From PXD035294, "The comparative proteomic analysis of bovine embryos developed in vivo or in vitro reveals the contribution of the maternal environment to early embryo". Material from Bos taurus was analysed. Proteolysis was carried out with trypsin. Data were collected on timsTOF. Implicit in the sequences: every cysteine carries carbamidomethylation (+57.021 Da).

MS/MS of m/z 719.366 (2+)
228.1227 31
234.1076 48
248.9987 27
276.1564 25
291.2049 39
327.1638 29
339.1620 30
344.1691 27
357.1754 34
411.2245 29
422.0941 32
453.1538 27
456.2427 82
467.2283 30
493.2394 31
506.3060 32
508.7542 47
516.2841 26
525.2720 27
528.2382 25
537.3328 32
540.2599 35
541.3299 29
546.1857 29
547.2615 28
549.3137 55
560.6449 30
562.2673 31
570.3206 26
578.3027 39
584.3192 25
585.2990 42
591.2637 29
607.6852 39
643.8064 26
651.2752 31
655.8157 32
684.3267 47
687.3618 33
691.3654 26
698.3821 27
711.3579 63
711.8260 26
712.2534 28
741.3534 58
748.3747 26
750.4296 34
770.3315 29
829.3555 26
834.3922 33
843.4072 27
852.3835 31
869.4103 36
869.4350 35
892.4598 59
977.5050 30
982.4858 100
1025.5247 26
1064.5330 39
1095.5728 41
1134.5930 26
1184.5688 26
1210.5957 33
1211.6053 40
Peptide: VQDLIQGHLEASQ (99%)
Modified residues: none
Chemical formula: C61H100N18O22
Calculated mass: 1436.7260 Da
Explained intensity: 26%
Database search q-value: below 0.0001
Explained peaks:
mz,ion
234.1076,y2
357.1754,int. QDL
456.2427,b4
547.2615,y5
684.3267,y6
741.3534,y7
852.3835,y8-NH3
869.4103,y8
982.4858,y9
1095.5728,y10
1210.5957,y11
1211.6053,y11 13C